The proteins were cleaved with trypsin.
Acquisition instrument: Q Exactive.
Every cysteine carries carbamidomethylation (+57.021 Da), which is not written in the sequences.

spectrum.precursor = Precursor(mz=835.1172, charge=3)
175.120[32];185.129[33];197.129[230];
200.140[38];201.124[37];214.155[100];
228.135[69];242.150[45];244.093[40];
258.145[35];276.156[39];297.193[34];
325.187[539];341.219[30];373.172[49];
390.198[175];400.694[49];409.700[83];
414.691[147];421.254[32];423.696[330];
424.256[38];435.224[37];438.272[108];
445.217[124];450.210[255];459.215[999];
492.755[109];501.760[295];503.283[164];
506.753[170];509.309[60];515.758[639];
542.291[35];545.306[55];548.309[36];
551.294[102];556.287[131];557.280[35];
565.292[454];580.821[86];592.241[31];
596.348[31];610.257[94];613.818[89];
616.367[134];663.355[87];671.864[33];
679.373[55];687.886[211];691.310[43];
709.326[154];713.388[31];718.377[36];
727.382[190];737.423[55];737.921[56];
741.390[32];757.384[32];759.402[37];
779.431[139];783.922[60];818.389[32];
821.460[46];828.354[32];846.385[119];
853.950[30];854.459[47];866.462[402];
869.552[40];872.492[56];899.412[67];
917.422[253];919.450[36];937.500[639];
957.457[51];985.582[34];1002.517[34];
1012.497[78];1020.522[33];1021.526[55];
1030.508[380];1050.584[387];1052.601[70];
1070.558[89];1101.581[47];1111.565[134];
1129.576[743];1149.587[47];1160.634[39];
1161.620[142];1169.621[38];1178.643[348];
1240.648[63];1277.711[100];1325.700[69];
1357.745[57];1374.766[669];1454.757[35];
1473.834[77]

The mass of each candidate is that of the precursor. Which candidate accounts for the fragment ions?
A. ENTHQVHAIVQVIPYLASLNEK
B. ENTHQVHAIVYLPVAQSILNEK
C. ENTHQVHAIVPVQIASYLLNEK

Option C. The number of matched b and y ions is 20 for A, 19 for B and 30 for C.

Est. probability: 99%
Identified fragments: {"AI internal": 185.13, "VP internal": 197.13, "QV-CO internal": 200.14, "QI-CO internal": 214.16, "QV internal": 228.14, "QI internal": 242.15, "b2": 244.09, "y2-H2O": 258.15, "y2": 276.16, "PVQ internal": 325.19, "VQI internal": 341.22, "y3-NH3": 373.17, "y3": 390.20, "b7-H2O^2": 414.69, "VHAI internal": 421.25, "b7^2": 423.70, "VPVQ internal": 424.26, "IASY internal": 435.22, "PVQI internal": 438.27, "b8-H2O^2": 450.21, "b8^2": 459.22, "y4": 503.28, "b9-H2O^2": 506.75, "PVQIA internal": 509.31, "b9^2": 515.76, "b10-H2O^2": 556.29, "b10^2": 565.29, "y10-H2O^2": 580.82, "PVQIAS internal": 596.35, "b5": 610.26, "b11^2": 613.82, "y5": 616.37, "b12^2": 663.36, "y12-NH3^2": 679.37, "y12^2": 687.89, "b6-H2O": 691.31, "b6": 709.33, "b13-H2O^2": 718.38, "b13^2": 727.38, "y13^2": 737.42, "y13^2+i": 737.92, "y6": 779.43, "b14^2": 783.92, "a7": 818.39, "b7": 846.39, "b16-H2O^2": 853.95, "b16-H2O^2+i": 854.46, "y7": 866.46, "b8-H2O": 899.41, "b8": 917.42, "y8": 937.50, "a9": 1002.52, "b9-H2O": 1012.50, "b9": 1030.51, "y9": 1050.58, "a10": 1101.58, "b10-H2O": 1111.57, "b10": 1129.58, "y10-H2O": 1160.63, "y10-NH3": 1161.62, "y10": 1178.64, "y11": 1277.71, "b12": 1325.70, "y12-NH3": 1357.75, "y12": 1374.77, "y13": 1473.83}